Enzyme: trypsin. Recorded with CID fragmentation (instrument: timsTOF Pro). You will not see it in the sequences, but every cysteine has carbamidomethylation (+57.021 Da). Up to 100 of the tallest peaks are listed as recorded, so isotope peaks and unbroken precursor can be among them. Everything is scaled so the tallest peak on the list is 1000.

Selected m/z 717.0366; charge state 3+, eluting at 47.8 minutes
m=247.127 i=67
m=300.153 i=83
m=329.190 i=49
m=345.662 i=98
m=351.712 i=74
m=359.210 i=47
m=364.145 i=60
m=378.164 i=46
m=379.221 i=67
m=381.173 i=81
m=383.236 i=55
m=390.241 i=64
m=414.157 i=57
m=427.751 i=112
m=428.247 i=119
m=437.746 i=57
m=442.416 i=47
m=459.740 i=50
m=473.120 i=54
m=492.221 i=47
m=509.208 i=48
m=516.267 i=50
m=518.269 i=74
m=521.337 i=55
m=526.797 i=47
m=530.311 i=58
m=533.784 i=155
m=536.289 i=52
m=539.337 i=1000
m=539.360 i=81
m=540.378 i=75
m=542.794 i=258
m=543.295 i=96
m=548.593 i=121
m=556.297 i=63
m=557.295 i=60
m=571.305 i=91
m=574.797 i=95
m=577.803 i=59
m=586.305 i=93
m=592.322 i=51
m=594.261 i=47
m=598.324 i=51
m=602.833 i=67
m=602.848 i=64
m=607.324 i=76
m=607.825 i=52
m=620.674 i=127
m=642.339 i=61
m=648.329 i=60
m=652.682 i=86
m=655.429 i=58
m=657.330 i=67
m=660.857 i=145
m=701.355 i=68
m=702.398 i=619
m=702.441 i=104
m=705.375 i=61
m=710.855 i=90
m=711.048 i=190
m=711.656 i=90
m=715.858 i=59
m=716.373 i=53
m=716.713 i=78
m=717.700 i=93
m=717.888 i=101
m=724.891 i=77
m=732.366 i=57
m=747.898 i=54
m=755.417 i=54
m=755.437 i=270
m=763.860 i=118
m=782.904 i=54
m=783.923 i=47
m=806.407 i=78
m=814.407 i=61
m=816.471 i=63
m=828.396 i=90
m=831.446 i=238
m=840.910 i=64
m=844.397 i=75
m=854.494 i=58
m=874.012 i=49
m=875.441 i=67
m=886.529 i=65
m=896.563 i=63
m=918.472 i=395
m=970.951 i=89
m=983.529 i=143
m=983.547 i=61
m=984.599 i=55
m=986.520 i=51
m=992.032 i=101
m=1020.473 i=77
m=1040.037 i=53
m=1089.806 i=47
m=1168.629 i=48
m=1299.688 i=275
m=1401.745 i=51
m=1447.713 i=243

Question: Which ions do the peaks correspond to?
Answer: 539.337 -> y5, 702.398 -> y6 +Y, 831.446 -> y7 +E, 918.472 -> y8 +S, 459.740 -> y8^2, 648.329 -> y11^2 +ETF, 300.153 -> b3 +TPT, 428.247 -> b4 +K, 755.417 -> b7 +PMV, 854.494 -> b8 +V, 427.751 -> b8^2, 983.529 -> b9 +E, 542.794 -> b10^2 +T, 1447.713 -> b13 +FSE, 814.407 -> y7-NH3, 574.797 -> y10-H2O^2, 533.784 -> b10-H2O^2, 607.324 -> b11-H2O^2, 711.048 -> p-H2O^3, 657.330 -> int(PMVVET), 543.295 -> b10^2 isotope, 607.825 -> b11-H2O^2 isotope

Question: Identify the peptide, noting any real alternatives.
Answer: TPTKPMVVETFSEYPPLGR (confidence 0.99)

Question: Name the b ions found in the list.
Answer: b3, b4, b7, b8, b9, b10 and b13.

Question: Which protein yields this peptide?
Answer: Elongation factor 1-alpha 1 (A1, P0DH99), residues 393 to 411; it is shared, with other genes numbering 5.

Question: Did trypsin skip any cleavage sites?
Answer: The peptide contains none.

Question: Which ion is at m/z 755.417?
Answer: m/z 755.417 represents b7, namely the first 7 residues (TPTKPMV), charge 1+.